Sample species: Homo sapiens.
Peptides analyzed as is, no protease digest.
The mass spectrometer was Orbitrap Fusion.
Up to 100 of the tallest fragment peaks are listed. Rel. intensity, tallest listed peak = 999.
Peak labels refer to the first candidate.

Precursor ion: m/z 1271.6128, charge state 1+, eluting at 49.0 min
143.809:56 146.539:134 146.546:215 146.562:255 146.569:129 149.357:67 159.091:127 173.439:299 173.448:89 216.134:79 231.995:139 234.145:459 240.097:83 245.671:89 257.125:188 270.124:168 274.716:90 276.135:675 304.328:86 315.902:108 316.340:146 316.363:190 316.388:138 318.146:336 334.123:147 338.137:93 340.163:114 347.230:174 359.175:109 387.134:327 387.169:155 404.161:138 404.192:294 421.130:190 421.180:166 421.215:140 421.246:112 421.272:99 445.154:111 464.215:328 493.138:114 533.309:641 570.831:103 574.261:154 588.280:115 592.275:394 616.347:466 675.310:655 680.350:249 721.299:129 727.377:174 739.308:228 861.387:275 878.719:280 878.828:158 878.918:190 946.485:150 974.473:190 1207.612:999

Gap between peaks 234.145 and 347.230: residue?
The step is 113.085; leucine or isoleucine (L/I) has residue mass 113.084 and matches it.

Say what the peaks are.
234.145 = y(2), 347.230 = y(3), 533.309 = y(4), 680.350 = y(5), 464.215 = b(4), 592.275 = b(5), 739.308 = b(6), 216.134 = y(2)-H2O, 616.347 = y(5)-CH4SO, 574.261 = b(5)-H2O, 675.310 = b(6)-CH4SO, 721.299 = b(6)-H2O, 861.387 = b(7)-CH4SO, 974.473 = b(8)-CH4SO, 1207.612 = p-CH4SO, 404.161 = QQM(+15.99) internal, 404.192 = FQQ internal, 159.091 = W immonium

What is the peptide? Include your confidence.
STFQQM(+15.99)WISK (0.99)